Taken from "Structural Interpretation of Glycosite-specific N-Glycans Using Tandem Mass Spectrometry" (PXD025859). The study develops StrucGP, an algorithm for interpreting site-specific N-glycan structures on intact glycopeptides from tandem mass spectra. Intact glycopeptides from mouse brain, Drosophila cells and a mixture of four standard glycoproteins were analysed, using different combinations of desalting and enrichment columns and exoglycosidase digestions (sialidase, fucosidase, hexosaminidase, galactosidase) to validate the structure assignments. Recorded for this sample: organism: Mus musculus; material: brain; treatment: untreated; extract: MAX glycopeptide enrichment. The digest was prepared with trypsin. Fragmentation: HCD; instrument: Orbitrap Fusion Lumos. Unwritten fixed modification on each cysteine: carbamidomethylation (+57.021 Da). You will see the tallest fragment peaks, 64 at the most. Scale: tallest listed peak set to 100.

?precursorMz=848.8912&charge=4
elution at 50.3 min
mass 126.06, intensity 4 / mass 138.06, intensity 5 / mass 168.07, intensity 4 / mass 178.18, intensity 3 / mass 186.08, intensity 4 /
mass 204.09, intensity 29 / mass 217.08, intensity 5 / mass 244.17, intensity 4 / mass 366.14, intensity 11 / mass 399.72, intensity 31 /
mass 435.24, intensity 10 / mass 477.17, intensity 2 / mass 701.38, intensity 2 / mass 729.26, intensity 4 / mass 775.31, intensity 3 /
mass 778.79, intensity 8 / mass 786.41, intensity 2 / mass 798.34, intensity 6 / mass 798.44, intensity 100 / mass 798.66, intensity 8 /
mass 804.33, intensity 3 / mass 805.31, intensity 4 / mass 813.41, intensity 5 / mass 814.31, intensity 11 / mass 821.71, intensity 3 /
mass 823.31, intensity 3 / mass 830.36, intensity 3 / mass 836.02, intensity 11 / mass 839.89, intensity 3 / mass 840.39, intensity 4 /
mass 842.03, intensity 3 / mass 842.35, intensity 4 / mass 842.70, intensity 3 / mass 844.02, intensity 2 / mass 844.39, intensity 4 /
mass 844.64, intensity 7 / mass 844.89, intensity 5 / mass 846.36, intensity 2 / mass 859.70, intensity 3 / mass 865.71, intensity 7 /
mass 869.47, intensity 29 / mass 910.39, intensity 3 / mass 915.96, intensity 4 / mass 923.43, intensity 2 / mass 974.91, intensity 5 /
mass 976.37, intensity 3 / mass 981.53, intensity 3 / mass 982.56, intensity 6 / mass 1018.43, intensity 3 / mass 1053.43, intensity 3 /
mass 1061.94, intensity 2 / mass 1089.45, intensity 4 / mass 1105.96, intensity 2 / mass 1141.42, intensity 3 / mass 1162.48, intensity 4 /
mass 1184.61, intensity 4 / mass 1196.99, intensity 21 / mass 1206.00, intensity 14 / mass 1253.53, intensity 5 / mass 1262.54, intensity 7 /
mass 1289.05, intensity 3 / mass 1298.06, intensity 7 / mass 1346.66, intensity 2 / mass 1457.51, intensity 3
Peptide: SEMENQEQIEESKEQESSSGGSLAPTVQEPK [firm, 99%]
Precursor error: +4.4 ppm
Matched intensity: 61%
From protein: Protein disulfide-isomerase TMX3 (Tmx3, Q8BXZ1)
Taxon: Mus musculus
Precursor neutral mass: 3391.536 Da
Residues the ladder does not order: S1-E2, M3-E4, N5-Q8, E10-E14, S19-G21, T26-E29, P30-K31
Labelled peaks:
mass 126.06, intensity 4, id ? / mass 138.06, intensity 5, id ? / mass 168.07, intensity 4, id ? / mass 178.18, intensity 3, id ? / mass 186.08, intensity 4, id ? /
mass 204.09, intensity 29, id ? / mass 217.08, intensity 5, id b2 / mass 244.17, intensity 4, id y2 / mass 366.14, intensity 11, id ? / mass 399.72, intensity 31, id y7 2+ /
mass 435.24, intensity 10, id y8 2+ / mass 477.17, intensity 2, id b4 / mass 701.38, intensity 2, id y6 / mass 729.26, intensity 4, id ? / mass 775.31, intensity 3, id ? /
mass 778.79, intensity 8, id ? / mass 786.41, intensity 2, id ? / mass 798.34, intensity 6, id ? / mass 798.44, intensity 100, id y7 / mass 798.66, intensity 8, id ? /
mass 804.33, intensity 3, id ? / mass 805.31, intensity 4, id ? / mass 813.41, intensity 5, id ? / mass 814.31, intensity 11, id ? / mass 821.71, intensity 3, id ? /
mass 823.31, intensity 3, id ? / mass 830.36, intensity 3, id ? / mass 836.02, intensity 11, id ? / mass 839.89, intensity 3, id ? / mass 840.39, intensity 4, id ? /
mass 842.03, intensity 3, id ? / mass 842.35, intensity 4, id ? / mass 842.70, intensity 3, id ? / mass 844.02, intensity 2, id ? / mass 844.39, intensity 4, id precursor-H2O 4+ /
mass 844.64, intensity 7, id precursor-NH3 4+ / mass 844.89, intensity 5, id precursor-NH3 4+ 13C / mass 846.36, intensity 2, id b14 2+ / mass 859.70, intensity 3, id ? / mass 865.71, intensity 7, id ? /
mass 869.47, intensity 29, id y8 / mass 910.39, intensity 3, id b15 2+ / mass 915.96, intensity 4, id ? / mass 923.43, intensity 2, id ? / mass 974.91, intensity 5, id b16 2+ /
mass 976.37, intensity 3, id b8 / mass 981.53, intensity 3, id ? / mass 982.56, intensity 6, id y9 / mass 1018.43, intensity 3, id b17 2+ / mass 1053.43, intensity 3, id b18-NH3 2+ /
mass 1061.94, intensity 2, id b18 2+ / mass 1089.45, intensity 4, id b9 / mass 1105.96, intensity 2, id ? / mass 1141.42, intensity 3, id ? / mass 1162.48, intensity 4, id b21 2+ /
mass 1184.61, intensity 4, id ? / mass 1196.99, intensity 21, id b22-H2O 2+ / mass 1206.00, intensity 14, id b22 2+ / mass 1253.53, intensity 5, id b23-H2O 2+ / mass 1262.54, intensity 7, id b23 2+ /
mass 1289.05, intensity 3, id b24-H2O 2+ / mass 1298.06, intensity 7, id b24 2+ / mass 1346.66, intensity 2, id ? / mass 1457.51, intensity 3, id ?